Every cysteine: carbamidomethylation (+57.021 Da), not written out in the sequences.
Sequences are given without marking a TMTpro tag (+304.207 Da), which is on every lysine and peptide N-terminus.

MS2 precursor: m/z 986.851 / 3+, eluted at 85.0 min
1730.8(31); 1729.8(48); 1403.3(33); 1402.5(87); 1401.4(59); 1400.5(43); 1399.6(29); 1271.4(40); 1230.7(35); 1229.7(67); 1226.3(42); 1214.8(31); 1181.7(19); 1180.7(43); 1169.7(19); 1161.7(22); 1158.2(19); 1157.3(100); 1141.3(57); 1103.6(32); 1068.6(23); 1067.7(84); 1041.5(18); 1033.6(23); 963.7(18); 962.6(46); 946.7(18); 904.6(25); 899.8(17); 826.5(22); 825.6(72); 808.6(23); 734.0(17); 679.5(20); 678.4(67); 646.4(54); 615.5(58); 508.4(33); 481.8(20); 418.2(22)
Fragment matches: y2 +GK 508.4 | y4 +GL 678.4 | y5 +F 825.6 | y6 +H 962.6 | y6^2 481.8 | y7 +A 1033.6 | y9 +PV 1229.7 | y9^2 615.5 | y14^2 946.7 | y17^3 +SGY 734.0 | y19^2 +GG 1157.3 | y20^2 +D 1214.8 | y21^2 +I 1271.4 | b1 +I 418.2 | b3 +ID 646.4 | b7 904.6 | b9 +YL 1180.7 | b13 1729.8 | b17^2 1067.7 | b18^2 +F 1141.3 | b19^2 +G 1169.7 | b20^2 +L 1226.3 | y5-NH3 808.6 | y4+i 679.5 | y5+i 826.5 | b9+i 1181.7 | y9+i 1230.7 | b13+i 1730.8
Candidate: IIDGGSGYLCEMEPVAHFGLGK
How sure: very strong
Modifications: only the fixed ones; Elemental formula: C120[13C]14H210N28[15N]4O38S2; Explained intensity: 74%; From protein: Cartilage acidic protein 1 (CRTAC1, Q9NQ79); Order not fixed by the main ion series: S6-G7, C10-E13, P14-V15, G21-K22

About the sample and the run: The biological material was derived from Homo sapiens. Recorded for this sample: material: retina (macular punch inferior to fovea); mixed in multiplex: post-mortem interval 12 h and 18 h, 7 donors; fraction: high pH fraction 30% acetonitrile. The protease used was trypsin. These are CID spectra acquired on Orbitrap Eclipse. Fragments were measured at unit resolution, so match them within 0.5 m/z.